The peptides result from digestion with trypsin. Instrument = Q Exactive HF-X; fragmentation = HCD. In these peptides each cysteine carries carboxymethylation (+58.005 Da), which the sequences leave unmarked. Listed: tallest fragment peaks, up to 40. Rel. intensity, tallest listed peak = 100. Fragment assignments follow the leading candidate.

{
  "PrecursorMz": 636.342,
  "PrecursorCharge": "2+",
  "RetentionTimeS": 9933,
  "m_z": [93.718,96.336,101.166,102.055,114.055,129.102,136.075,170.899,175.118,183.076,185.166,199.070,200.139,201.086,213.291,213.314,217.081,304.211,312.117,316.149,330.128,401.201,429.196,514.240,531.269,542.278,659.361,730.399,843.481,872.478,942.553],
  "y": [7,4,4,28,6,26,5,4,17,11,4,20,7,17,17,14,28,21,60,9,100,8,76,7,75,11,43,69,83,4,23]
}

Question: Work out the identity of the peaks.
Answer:
* 175.12 = y(1)
* 531.27 = y(4)
* 659.36 = y(5)
* 730.40 = y(6)
* 843.48 = y(7)
* 942.55 = y(8)
* 114.06 = b(1)
* 201.09 = b(2)
* 330.13 = b(3)
* 429.20 = b(4)
* 542.28 = b(5)
* 514.24 = y(4)-NH3
* 183.08 = b(2)-H2O
* 312.12 = b(3)-H2O
* 401.20 = a(4)
* 199.07 = internal SE-H2O
* 200.14 = internal AK
* 217.08 = internal SE
* 316.15 = internal SEV
* 102.06 = imm. E

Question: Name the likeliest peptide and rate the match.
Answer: [Acetyl]-ASEVLAKPQMR
Match confidence: near certain, 99%

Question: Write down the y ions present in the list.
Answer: y1, y4, y5, y6, y7 and y8.

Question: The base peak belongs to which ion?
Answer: Identity of m/z 330.128: b(3) - the first 3 residues (ASE), charge 1+.